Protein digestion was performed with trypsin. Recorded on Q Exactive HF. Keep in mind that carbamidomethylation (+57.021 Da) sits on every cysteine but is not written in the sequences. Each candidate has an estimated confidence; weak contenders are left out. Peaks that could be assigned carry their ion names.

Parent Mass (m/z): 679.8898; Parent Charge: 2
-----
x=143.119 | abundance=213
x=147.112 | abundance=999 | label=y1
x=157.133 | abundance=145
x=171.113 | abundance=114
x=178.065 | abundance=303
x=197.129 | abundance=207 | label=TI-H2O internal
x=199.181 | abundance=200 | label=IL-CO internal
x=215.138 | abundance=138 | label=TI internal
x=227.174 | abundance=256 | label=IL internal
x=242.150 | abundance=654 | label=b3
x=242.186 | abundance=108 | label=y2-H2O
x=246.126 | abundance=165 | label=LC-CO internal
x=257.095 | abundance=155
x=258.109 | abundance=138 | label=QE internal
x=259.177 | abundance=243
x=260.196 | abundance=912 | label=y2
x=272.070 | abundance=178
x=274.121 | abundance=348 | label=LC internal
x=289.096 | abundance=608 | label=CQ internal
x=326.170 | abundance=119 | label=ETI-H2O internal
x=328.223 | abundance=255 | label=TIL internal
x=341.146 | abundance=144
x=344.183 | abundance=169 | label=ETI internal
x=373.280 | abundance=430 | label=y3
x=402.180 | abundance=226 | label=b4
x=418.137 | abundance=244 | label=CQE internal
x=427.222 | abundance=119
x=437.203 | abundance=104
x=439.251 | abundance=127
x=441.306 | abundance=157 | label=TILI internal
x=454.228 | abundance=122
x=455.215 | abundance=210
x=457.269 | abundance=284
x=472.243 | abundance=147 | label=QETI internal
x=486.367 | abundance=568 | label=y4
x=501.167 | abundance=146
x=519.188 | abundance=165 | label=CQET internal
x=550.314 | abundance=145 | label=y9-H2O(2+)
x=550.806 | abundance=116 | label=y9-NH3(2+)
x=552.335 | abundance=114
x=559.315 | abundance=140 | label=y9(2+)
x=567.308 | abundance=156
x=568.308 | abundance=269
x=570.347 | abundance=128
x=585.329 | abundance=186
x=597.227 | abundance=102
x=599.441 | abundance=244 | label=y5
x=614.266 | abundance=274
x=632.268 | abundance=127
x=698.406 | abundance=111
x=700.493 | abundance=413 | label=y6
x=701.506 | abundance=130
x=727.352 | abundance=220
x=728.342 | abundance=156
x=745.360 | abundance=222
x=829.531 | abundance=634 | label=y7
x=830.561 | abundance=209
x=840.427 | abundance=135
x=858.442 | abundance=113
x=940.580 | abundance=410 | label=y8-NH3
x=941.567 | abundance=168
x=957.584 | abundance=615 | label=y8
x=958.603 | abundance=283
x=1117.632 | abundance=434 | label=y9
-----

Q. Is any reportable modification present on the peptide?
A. No, there is none to report.

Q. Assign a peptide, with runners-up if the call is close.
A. GALCQETILIIK
Chance of being right: 0.99